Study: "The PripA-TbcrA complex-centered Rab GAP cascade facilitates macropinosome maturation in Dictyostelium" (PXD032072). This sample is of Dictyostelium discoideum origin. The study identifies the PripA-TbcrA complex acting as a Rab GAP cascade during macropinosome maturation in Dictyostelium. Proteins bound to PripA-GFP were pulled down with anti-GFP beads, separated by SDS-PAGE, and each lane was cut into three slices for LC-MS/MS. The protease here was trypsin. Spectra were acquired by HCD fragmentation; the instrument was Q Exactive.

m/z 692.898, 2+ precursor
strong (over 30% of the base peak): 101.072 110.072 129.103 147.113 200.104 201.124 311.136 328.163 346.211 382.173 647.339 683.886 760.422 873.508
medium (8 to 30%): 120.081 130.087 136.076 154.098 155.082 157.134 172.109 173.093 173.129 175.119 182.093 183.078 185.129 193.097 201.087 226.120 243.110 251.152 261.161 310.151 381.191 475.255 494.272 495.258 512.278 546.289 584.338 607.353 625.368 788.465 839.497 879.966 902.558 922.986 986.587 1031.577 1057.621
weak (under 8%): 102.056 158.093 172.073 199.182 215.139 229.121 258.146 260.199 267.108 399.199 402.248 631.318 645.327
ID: QAQALLITAEAQK - very strong
Modified residues: none
Matched intensity: 75%
Bond coverage: 10 of 12
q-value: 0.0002
From protein: Vacuolin-B (vacB, Q54WZ2)
Species: Dictyostelium discoideum
Neutral mass: 1383.781 Da
Residues the ladder does not order: Q1-A2, A11-Q12
Identified fragments:
- a1, 101.072
- imm(E), 102.056
- y1-18, 129.103
- y1-17, 130.087
- y1, 147.113
- int TA-18, 155.082
- int AL-28, 157.134
- a2, 172.109
- int TA, 173.093
- b2-18, 182.093
- b2-17, 183.078
- int AL, 185.129
- b2, 200.104
- int AE, 201.087
- int IT, 215.139
- y2-17, 258.146
- b3-18, 310.151
- b3-17, 311.136
- b3, 328.163
- y3, 346.211
- b4-18, 381.191
- b4-17, 382.173
- b4, 399.199
- y4, 475.255
- b5-18, 494.272
- b5-17, 495.258
- b5, 512.278
- y5, 546.289
- y11-18^2, 584.338
- b6-18, 607.353
- b6, 625.368
- y6, 647.339
- p-18^2, 683.886
- y7, 760.422
- b8, 839.497
- y8, 873.508
- y9, 986.587
- y10, 1057.621